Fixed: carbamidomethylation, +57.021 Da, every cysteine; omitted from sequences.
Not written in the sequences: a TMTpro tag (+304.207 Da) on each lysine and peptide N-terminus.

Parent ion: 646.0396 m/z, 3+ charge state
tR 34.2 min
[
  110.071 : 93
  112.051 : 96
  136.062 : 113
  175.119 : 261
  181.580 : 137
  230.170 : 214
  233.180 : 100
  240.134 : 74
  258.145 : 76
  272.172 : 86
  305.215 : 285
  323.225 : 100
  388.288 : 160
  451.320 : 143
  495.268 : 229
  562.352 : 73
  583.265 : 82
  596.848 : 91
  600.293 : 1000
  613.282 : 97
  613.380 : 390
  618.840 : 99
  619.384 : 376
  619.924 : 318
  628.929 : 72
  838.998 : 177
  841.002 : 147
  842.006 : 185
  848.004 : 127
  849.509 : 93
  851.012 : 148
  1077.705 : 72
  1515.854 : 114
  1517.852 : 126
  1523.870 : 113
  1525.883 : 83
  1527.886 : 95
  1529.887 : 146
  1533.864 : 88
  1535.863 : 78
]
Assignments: [(175.119, "y1 +R"), (600.293, "y5"), (583.265, "y5-NH3"), (619.924, "b3-H3PO4++"), (613.380, "prec-H3PO4+++"), (305.215, "cleaved tag")]
Rank 1: KKS[+79.9663]PPACR (confidence 0.90)
Mods: phosphorylation on S3; Calculated mass: 1935.0947 Da; Share of listed intensity explained: 36%; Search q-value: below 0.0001; Organism: Homo sapiens

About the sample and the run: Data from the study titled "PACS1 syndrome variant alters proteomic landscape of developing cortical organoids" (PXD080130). Sample from Homo sapiens. Experimental condition: material: cortical organoids. Peptides were produced with trypsin as the protease. MS2 spectra: HCD, acquired on Orbitrap Fusion Lumos.